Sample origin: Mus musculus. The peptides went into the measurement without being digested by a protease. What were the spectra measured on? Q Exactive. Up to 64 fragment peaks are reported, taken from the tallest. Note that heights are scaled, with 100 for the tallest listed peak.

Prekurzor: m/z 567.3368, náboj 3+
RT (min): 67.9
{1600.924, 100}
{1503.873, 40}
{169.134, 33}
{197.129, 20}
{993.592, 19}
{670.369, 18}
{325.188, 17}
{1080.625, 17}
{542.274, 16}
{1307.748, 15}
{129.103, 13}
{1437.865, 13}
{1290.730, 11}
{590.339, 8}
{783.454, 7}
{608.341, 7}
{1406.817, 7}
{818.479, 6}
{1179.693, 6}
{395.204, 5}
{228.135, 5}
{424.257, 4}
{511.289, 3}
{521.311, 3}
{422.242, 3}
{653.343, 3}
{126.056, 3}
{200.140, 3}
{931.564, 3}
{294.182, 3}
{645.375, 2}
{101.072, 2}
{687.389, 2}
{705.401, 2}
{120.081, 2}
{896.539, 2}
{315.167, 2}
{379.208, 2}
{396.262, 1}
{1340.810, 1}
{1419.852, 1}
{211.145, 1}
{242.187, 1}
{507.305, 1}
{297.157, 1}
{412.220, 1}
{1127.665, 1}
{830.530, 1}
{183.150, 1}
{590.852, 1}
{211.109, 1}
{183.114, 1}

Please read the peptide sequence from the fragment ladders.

Precursor record: m/z 567.3368 | charge 3+ | neutral mass 1698.989 Da.

Series: y; read from: C-terminus; start: water plus a proton (19.018):
y 395.204: +376.186 = an unread stretch
y 542.274: +147.070 = F
y 670.369: +128.095 = K
y 783.454: +113.085 = L/I
y 896.539: +113.085 = L/I
y 993.592: +97.053 = P
y 1080.625: +87.033 = S
y 1179.693: +99.068 = V
y 1307.748: +128.055 = Q
y 1406.817: +99.069 = V
y 1503.873: +97.056 = P
y 1600.924: +97.051 = P
Between the last y ion and the whole peptide (MH+): 99.07 = V

b ions: N-terminus first, starting mass one proton (1.007):
b2 197.129: +196.122 = a gap that fits P + V (order open)
b3 294.182: +97.053 = P
b5 521.311: +227.129 = a gap that fits A + R, or L/I + N, or Q + V (order open)

The steps fix VPPVQVSPLLKF<376.186>, where a mass stands for residues that they leave open. Any L could be I.

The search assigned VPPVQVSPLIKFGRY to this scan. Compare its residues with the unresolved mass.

- GRY: calculated 376.186, observed 376.186
Peptide mass: 1698.982 Da (calculated).

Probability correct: 0.99
Interpreted peaks: y(3) = 395.204 | y(4) = 542.274 | y(5) = 670.369 | y(6) = 783.454 | y(7) = 896.539 | y(8) = 993.592 | y(9) = 1080.625 | y(10) = 1179.693 | y(11) = 1307.748 | y(12) = 1406.817 | y(13) = 1503.873 | y(14) = 1600.924 | b(2) = 197.129 | b(3) = 294.182 | b(5) = 521.311 | y(5)-NH3 = 653.343 | y(11)-NH3 = 1290.730 | y(11)-H2O++ = 645.375 | a(2) = 169.134 | int PL-CO = 183.150 | int VQ-CO = 200.140 | int PL = 211.145 | int VQ = 228.135 | int IK = 242.187 | int QVS-H2O = 297.157 | int QVS = 315.167 | int PVQ = 325.188 | int QVSP = 412.220 | int PPVQ = 422.242 | int PVQV = 424.257 | int PVQVS = 511.289 | int PPVQVS = 608.341 | immonium Q = 101.072 | immonium F = 120.081